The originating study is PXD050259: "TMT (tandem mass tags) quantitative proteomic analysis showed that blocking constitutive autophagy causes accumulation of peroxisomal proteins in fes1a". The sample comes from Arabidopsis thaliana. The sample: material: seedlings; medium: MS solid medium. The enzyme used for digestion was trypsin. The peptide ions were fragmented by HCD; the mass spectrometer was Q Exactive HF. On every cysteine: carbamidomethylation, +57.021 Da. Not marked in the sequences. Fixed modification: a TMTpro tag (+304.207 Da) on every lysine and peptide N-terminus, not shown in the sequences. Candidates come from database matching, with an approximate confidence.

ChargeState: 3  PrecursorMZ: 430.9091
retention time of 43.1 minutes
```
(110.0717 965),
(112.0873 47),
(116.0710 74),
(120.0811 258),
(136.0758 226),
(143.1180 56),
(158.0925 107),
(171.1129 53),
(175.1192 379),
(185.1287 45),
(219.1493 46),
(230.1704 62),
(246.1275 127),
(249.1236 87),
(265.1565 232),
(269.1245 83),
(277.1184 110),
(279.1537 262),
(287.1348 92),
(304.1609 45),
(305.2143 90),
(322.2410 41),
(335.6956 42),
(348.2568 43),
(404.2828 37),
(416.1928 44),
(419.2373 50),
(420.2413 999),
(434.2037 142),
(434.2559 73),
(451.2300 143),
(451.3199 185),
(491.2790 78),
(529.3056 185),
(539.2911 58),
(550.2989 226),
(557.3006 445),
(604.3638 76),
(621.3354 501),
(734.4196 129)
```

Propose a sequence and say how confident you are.
DHLAVFER
Certainty: very strong, 99%
Other possibilities: none

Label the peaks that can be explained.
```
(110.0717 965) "immonium H",
(112.0873 47) "immonium R-NH3",
(116.0710 74) "?",
(120.0811 258) "immonium F",
(136.0758 226) "?",
(143.1180 56) "int AV-CO",
(158.0925 107) "y1-NH3",
(171.1129 53) "int AV",
(175.1192 379) "y1",
(185.1287 45) "int LA",
(219.1493 46) "?",
(230.1704 62) "?",
(246.1275 127) "?",
(249.1236 87) "int FE-CO",
(265.1565 232) "?",
(269.1245 83) "?",
(277.1184 110) "int FE",
(279.1537 262) "b2^2",
(287.1348 92) "y2-NH3",
(304.1609 45) "y2",
(305.2143 90) "whole tag",
(322.2410 41) "?",
(335.6956 42) "b3^2",
(348.2568 43) "?",
(404.2828 37) "?",
(416.1928 44) "?",
(419.2373 50) "?",
(420.2413 999) "b1",
(434.2037 142) "y3-NH3",
(434.2559 73) "?",
(451.2300 143) "y3",
(451.3199 185) "?",
(491.2790 78) "?",
(529.3056 185) "a2",
(539.2911 58) "b2-H2O",
(550.2989 226) "y4",
(557.3006 445) "b2",
(604.3638 76) "?",
(621.3354 501) "y5",
(734.4196 129) "y6"
```

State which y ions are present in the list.
y1, y2, y3, y4, y5 and y6.

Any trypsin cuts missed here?
None present.

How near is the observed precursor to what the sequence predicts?
Since the calculated m/z is 430.9090, the error works out to +0.2 ppm.

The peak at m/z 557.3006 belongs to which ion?
That's b2 at m/z 557.3006, in other words the first 2 residues (DH), charge 1+.